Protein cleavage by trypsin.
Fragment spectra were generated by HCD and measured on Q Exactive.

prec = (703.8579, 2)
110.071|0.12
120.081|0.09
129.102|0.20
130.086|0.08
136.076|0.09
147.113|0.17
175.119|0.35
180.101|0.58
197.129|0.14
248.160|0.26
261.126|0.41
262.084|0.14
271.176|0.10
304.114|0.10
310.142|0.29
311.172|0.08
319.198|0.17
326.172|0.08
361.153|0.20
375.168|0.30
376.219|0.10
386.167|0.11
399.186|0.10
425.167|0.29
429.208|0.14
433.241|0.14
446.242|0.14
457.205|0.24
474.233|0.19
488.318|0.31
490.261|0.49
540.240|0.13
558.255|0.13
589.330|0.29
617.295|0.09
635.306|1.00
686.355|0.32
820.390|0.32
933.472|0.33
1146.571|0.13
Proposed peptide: IM(+15.99)NVLGQPIDM(+31.99)K
Conf.: 90%
Molecular formula: C59H103N15O20S2
Theoretical neutral mass: 1405.6945 Da
Precursor mass error: +4.8 ppm
Backbone bonds with an ion: 8 of 11
Precursor neutral mass: 1405.701 Da
Residues the ladder does not order: I1-M2, G6-Q7, P8-I9
Peaks accounted for: y1 = 147.113, y2 = 310.142, y3 = 425.167, y5 = 635.306, y7 = 820.390, y8 = 933.472, y10 = 1146.571, b2 = 261.126, b3 = 375.168, b4 = 474.233, y1-H2O = 129.102, y1-NH3 = 130.086, y5-H2O = 617.295, b2-CH4SO = 197.129, b3-CH4SO = 311.172, b4-NH3 = 457.205, a4 = 446.242, internal-M(+15.99)N = 262.084, internal-PID = 326.172, internal-M(+15.99)NV = 361.153